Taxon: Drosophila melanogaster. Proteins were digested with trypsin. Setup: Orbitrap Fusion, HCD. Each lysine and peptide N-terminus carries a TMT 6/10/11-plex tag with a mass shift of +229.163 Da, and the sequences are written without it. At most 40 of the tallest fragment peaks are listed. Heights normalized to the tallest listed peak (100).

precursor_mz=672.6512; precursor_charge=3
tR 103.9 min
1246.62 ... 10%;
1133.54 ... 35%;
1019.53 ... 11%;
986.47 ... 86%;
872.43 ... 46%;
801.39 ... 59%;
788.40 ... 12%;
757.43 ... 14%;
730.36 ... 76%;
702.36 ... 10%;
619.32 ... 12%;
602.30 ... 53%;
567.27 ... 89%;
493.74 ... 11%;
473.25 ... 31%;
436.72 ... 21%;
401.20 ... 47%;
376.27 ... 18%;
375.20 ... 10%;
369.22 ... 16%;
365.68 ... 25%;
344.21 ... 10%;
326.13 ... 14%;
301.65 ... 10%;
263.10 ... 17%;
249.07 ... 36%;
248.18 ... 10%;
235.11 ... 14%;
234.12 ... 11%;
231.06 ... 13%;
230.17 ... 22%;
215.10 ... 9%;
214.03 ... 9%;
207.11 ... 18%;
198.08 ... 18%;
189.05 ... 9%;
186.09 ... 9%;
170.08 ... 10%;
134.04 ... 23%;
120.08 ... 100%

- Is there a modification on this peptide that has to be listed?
  No, none.

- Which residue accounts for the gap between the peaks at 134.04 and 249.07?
  The interval measures 115.03 and matches aspartate (D), residue mass 115.03.

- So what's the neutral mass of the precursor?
  It comes to 2014.932 Da, via (m/z − 1.00728) × 3.

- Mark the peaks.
  y1 134.04; y2 249.07; b1 344.21; b2 473.25; b3 602.30; b4 730.36; b5 801.39; b6 872.43; b7 986.47; b8 1133.54; b9 1246.62; y2-H2O 231.06; a4 702.36; internal-AN 186.09; internal-SF-CO 207.11; internal-SF 235.11; internal-FD 263.10; internal-NFL 375.20; imm(F) 120.08; cleaved tag 230.17

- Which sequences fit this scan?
  1) NEEQAANFLLSSSFDD - firm

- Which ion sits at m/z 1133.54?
  The signal at m/z 1133.54 is annotated b8: the first 8 residues (NEEQAANF), charge 1+.

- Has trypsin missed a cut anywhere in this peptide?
  The peptide contains none.